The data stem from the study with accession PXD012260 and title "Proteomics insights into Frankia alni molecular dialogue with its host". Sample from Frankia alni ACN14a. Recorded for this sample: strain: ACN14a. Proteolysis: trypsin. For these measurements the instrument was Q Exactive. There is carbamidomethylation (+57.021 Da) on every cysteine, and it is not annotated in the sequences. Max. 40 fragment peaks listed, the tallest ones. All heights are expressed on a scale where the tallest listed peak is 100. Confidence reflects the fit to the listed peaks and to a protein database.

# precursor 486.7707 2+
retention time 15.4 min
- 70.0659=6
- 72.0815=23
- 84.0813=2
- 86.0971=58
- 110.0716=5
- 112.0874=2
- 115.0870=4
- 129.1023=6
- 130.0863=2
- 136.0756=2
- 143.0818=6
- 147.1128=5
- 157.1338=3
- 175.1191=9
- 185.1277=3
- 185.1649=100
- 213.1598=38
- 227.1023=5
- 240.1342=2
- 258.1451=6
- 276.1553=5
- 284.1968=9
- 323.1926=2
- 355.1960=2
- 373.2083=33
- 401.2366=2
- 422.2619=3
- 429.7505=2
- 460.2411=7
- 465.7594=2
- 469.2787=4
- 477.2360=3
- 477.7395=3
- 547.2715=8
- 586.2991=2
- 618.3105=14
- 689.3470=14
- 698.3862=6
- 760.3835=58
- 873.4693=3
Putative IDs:
* VIAAASSPEK - 99%
Formula: C42H73N11O15; Calculated monoisotopic mass: 971.5288 Da; Bonds covered: 9 of 9; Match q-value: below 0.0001; Source protein: Quinone oxidoreductase (FRAAL1956, Q0RPC7); Observed mass: 971.527 Da
Peak assignments: P immonium at 70.0659, V immonium at 72.0815, K-NH3 immonium at 84.0813, L/I immonium at 86.0971, AA-CO internal at 115.0870, y1-H2O at 129.1023, y1-NH3 at 130.0863, AA internal at 143.0818, y1 at 147.1128, IA-CO internal at 157.1338, IA internal at 185.1277, a2 at 185.1649, b2 at 213.1598, PE internal at 227.1023, y2-H2O at 258.1451, y2 at 276.1553, b3 at 284.1968, y3-H2O at 355.1960, y3 at 373.2083, y4 at 460.2411, y5 at 547.2715, y6 at 618.3105, y7 at 689.3470, y8 at 760.3835, y9 at 873.4693